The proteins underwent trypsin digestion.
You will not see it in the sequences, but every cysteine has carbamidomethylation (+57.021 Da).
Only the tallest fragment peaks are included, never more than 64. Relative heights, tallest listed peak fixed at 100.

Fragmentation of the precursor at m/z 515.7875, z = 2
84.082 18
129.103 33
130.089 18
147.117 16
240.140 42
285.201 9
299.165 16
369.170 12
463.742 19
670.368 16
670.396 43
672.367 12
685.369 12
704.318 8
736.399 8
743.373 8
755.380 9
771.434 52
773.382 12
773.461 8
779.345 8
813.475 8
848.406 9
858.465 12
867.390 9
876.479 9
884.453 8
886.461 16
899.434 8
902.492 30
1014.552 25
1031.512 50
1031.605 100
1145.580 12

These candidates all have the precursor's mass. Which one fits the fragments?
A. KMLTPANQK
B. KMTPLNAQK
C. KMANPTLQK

Candidate B. A count of matched b and y ions gives 3 for A, 5 for B and 3 for C.

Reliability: 0.99
Ions assigned: 84.082 [imm. K-NH3], 129.103 [y(1)-H2O], 670.396 [y(6)], 685.369 [b(6)], 771.434 [y(7)], 884.453 [b(8)], 902.492 [y(8)]